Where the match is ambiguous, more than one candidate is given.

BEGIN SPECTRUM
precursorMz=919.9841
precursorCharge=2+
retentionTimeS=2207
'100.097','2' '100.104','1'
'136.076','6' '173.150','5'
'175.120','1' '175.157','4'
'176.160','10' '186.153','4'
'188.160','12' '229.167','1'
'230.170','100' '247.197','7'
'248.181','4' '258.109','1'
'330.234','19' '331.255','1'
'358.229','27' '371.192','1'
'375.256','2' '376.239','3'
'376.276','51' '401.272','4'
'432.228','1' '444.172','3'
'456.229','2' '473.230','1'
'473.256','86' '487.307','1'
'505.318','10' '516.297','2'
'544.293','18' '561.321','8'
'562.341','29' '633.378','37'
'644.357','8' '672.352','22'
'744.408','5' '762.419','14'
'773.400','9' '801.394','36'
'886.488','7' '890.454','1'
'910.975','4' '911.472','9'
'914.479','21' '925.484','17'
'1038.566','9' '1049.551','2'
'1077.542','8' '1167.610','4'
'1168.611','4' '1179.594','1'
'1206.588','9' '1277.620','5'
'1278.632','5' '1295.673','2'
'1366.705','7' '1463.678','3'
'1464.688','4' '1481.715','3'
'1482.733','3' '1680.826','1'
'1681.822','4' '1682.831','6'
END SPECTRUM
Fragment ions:
ion	m/z
Imm-Y	136.076
whole tag	230.170
int QE	258.109
a_1	330.234
b_1	358.229
int QEL	371.192
y_1	376.276
int DAQE	444.172
b_2-NH3	456.229
b_2	473.256
y_2-H2O	487.307
y_2	505.318
a_3	516.297
b_3	544.293
y_3	562.341
y_4	633.378
a_4	644.357
b_4	672.352
y_5-H2O	744.408
y_5	762.419
a_5	773.400
b_5	801.394
a_6	886.488
parent-H2O 2+	910.975
parent-NH3 2+	911.472
b_6	914.479
y_6	925.484
y_7	1038.566
a_7	1049.551
b_7	1077.542
y_8	1167.610
y_8 isotope	1168.611
b_8	1206.588
b_9	1277.620
y_9-NH3	1278.632
y_9	1295.673
y_10	1366.705
b_11	1463.678
b_11 isotope	1464.688
Candidate: [+229.1629]-QDAQELYEAGEK[+229.1629] - 99%
Modified residues: a TMT 6/10/11-plex tag on the N-terminus and a TMT 6/10/11-plex tag on K12
Elemental formula: C74[13C]8H129N17[15N]2O28
Calculated monoisotopic mass: 1837.9464 Da
Mass error: +4.0 ppm
Share of listed intensity explained: 87%
Backbone bonds with an ion: 11 of 11
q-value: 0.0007
Species: Mus musculus
Stretches of unproven order: none

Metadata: The sample under study is from Mus musculus. Sample conditions: strain: C57BL/6 background; material: tibialis anterior muscle; health: mixed: healthy and Duchenne muscular dystrophy models; time: 80 weeks of age; multiplexed genotypes: wild type, mdx, mdx52 (3 mice each); fraction: IEF fraction 19. The peptides result from digestion with trypsin. Instrument: Q Exactive, HCD.